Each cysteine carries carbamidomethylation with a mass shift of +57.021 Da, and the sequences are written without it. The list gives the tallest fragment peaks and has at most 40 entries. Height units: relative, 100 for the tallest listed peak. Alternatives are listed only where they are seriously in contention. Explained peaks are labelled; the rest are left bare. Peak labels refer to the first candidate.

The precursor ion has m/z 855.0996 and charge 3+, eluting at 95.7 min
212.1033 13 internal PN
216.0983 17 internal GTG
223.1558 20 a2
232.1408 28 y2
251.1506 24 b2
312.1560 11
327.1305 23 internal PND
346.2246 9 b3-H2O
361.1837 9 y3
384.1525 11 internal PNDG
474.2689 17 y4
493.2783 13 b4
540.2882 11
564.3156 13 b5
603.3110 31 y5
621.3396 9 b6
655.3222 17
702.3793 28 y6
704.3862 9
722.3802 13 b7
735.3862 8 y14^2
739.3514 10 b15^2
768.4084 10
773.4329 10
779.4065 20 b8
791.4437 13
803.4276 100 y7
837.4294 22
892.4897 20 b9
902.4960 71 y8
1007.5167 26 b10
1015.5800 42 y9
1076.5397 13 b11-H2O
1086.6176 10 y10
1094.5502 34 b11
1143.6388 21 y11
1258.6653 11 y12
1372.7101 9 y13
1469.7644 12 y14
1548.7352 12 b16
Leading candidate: HILEAGTGLDSPNDGALVTVELEGR
ID confidence: strong
Modified residues: none
Elemental formula: C109H179N31O40
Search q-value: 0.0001
From protein: peptidylprolyl isomerase (FKBP59 homologue, Q5CCL2)
Residues: 137-161
Observed mass: 2562.277 Da
Residues whose order the peaks leave open: H1-I2, L3-E4, G24-R25

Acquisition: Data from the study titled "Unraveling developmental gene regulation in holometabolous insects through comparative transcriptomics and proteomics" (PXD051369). Organism of origin: Bombyx mori. Conditions of this sample: material: whole animal; time: egg, freshly laid (white); stage: egg. The peptides result from digestion with trypsin. The peptide ions were fragmented by HCD; the mass spectrometer was Orbitrap Exploris 480.